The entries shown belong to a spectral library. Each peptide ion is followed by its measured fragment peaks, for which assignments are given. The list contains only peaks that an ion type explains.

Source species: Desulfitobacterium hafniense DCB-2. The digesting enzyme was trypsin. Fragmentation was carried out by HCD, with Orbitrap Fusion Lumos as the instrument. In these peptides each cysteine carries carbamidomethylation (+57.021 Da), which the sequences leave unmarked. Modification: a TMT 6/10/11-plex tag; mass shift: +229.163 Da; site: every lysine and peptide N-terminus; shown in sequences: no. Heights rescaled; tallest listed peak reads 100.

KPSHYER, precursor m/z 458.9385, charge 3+
788.37 = 58 (y6)
771.35 = 10 (y6-17)
770.36 = 5 (y6-18)
691.32 = 9 (y5)
614.26 = 7 (PSHYE internal)
604.29 = 6 (y4)
587.43 = 8 (b1)
536.33 = 4 (b5(2+))
467.23 = 12 (y3)
454.79 = 31 (b4(2+))
450.20 = 5 (y3-17)
386.26 = 12 (b3(2+))
322.15 = 10 (PSH internal)
304.16 = 4 (y2)
304.14 = 6 (PSH-18 internal)
294.22 = 13 (b1(2+))
230.17 = 100 (intact tag)
175.12 = 76 (y1)
158.09 = 10 (y1-17)
136.08 = 26 (imm Y)
112.09 = 7 (imm R-17)
110.07 = 29 (imm H)
Confidence in the match: 99%

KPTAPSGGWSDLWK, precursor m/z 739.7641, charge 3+
1630.84 = 9 (y13)
1432.75 = 10 (y11)
1361.72 = 15 (y10)
1264.66 = 15 (y9)
1154.70 = 19 (b8)
877.50 = 32 (y5)
856.57 = 26 (b4)
828.58 = 10 (a4)
790.47 = 25 (y4)
785.53 = 14 (b3)
771.92 = 38 (b11(2+))
675.44 = 46 (y3)
587.43 = 69 (b1)
577.85 = 29 (b8(2+))
562.36 = 64 (y2)
559.44 = 18 (a1)
549.34 = 13 (b7(2+))
520.83 = 14 (b6(2+))
428.79 = 20 (b4(2+))
393.27 = 21 (b3(2+))
376.28 = 65 (y1)
294.22 = 22 (b1(2+))
230.17 = 100 (intact tag)
159.09 = 47 (imm W)
Confidence in the match: 99%

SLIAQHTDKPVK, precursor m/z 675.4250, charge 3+
1282.80 = 8 (y7)
1145.74 = 12 (y6)
1095.61 = 47 (b8)
1077.60 = 7 (b8-18)
1044.69 = 10 (y5)
980.58 = 6 (b7)
929.66 = 24 (y4)
879.53 = 17 (b6)
851.54 = 8 (a6)
798.50 = 8 (y10(2+) isotope)
797.99 = 6 (y10(2+))
742.47 = 52 (b5)
741.45 = 16 (y9(2+))
727.44 = 14 (b9(2+) isotope)
726.94 = 13 (b9(2+))
714.48 = 13 (a5)
669.76 = 20 (prec-17(3+))
669.42 = 8 (prec-18(3+))
641.90 = 16 (y7(2+))
614.41 = 44 (b4)
573.37 = 13 (y6(2+))
572.40 = 78 (y3)
554.39 = 7 (y3-18)
543.37 = 52 (b3)
515.38 = 13 (a3)
475.35 = 7 (y2)
465.33 = 76 (y4(2+))
430.29 = 57 (b2)
402.29 = 18 (a2)
376.28 = 35 (y1)
317.20 = 33 (b1)
289.21 = 10 (a1)
230.17 = 100 (intact tag)
110.07 = 16 (imm H)
Confidence in the match: 99%

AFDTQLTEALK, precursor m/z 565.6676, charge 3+
989.54 = 5 (b7-18 isotope)
988.54 = 5 (b7-18)
905.50 = 11 (b6)
792.41 = 92 (b5)
790.49 = 26 (y5)
774.40 = 10 (b5-18)
764.42 = 21 (a5)
689.44 = 33 (y4)
671.43 = 8 (y4-18)
664.36 = 40 (b4)
646.35 = 22 (b4-18)
563.31 = 88 (b3)
560.40 = 62 (y3)
489.36 = 69 (y2)
448.28 = 26 (b2)
376.28 = 100 (y1)
301.21 = 17 (b1)
230.17 = 41 (intact tag)
120.08 = 14 (imm F)
102.06 = 7 (imm E)
101.07 = 11 (imm Q)
Confidence in the match: 99%

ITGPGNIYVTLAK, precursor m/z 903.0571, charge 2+
1462.85 = 12 (y12)
1429.83 = 5 (b12)
1361.81 = 11 (y11)
1358.79 = 4 (b11)
1340.78 = 4 (b11-18)
1304.78 = 8 (y10)
1245.71 = 13 (b10)
1227.70 = 5 (b10-18)
1207.73 = 3 (y9)
1150.71 = 3 (y8)
1144.66 = 16 (b9)
1116.66 = 6 (a9)
1045.59 = 28 (b8)
1036.67 = 7 (y7)
1017.60 = 7 (a8)
923.58 = 32 (y6)
894.54 = 6 (prec-17(2+))
894.05 = 3 (prec-18(2+))
882.53 = 30 (b7)
854.53 = 12 (a7)
769.45 = 44 (b6)
760.52 = 17 (y5)
741.45 = 9 (a6)
661.45 = 32 (y4)
655.40 = 6 (b5)
560.40 = 15 (y3)
501.33 = 22 (b3)
473.33 = 3 (a3)
447.32 = 28 (y2)
444.30 = 25 (b2)
416.31 = 4 (a2)
382.21 = 6 (PGNI internal)
376.28 = 26 (y1)
343.26 = 40 (b1)
326.15 = 4 (GPGN internal)
315.26 = 34 (a1)
269.13 = 9 (PGN internal)
230.17 = 100 (intact tag)
136.08 = 5 (imm Y)
Confidence in the match: 99%

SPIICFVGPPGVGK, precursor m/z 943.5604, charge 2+
1246.69 = 6 (y10)
1103.62 = 14 (b8)
1086.66 = 7 (y9)
1046.60 = 12 (b7)
1019.60 = 8 (a7 isotope)
1018.60 = 6 (a7)
947.53 = 29 (b6)
940.59 = 16 (y8 isotope)
939.59 = 16 (y8)
919.53 = 15 (a6)
840.52 = 77 (y7)
800.46 = 37 (b5)
783.50 = 64 (y6)
772.46 = 12 (a5)
686.44 = 42 (y5)
640.43 = 36 (b4)
631.33 = 8 (PIICF internal)
612.43 = 16 (a4)
589.39 = 12 (y4)
532.37 = 9 (y3)
527.34 = 49 (b3)
499.35 = 36 (a3)
484.26 = 7 (PIIC internal)
433.30 = 49 (y2)
414.26 = 6 (b2)
408.23 = 6 (PPGVG internal)
407.18 = 5 (CFV internal)
376.28 = 17 (y1)
351.20 = 5 (VGPP internal)
324.23 = 11 (PII internal)
317.20 = 63 (b1)
308.11 = 7 (CF internal)
289.21 = 30 (a1)
280.11 = 7 (CF-28 internal)
274.12 = 6 (IC internal)
252.14 = 5 (GPP internal)
230.17 = 100 (intact tag)
211.15 = 16 (PI internal)
183.15 = 18 (PI-28 internal)
155.08 = 5 (GP internal)
120.08 = 4 (imm F)
Confidence in the match: 99%